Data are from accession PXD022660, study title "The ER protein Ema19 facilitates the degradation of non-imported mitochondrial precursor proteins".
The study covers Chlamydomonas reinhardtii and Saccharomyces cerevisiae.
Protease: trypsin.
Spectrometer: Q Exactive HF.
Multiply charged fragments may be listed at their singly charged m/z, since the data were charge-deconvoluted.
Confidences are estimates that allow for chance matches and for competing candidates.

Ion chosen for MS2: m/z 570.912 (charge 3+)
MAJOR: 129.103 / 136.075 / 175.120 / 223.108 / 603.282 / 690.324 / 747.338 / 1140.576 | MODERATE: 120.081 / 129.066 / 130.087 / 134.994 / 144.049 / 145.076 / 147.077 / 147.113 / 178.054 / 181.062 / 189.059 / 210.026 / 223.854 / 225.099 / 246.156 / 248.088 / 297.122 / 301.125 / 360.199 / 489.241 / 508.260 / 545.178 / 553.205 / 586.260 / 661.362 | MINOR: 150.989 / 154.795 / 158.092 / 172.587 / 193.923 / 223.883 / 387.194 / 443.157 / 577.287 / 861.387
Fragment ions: a(2) at 223.108; y(5) at 603.282; y(1) at 175.120; y(7) at 747.338; immonium Y at 136.075; y(6) at 690.324; int. SH at 225.099; y(4) at 489.241; y(3) at 360.199; immonium F at 120.081; y(2) at 246.156; y(5)-NH3 at 586.260; y(8) at 861.387; y(1)-NH3 at 158.092
Candidate sequences: {"SYSHFNNNGSNENAR": "99%"}
Mods: none
Elemental formula: C69H99N25O27
Calculated monoisotopic mass: 1709.7142 Da
Intensity explained: 57%
Cleavages seen: 8 of 14
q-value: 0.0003
Protein match: Flavin carrier protein 2 (FLC2, P39719)
Taxon: Saccharomyces cerevisiae
Observed mass: 1709.714 Da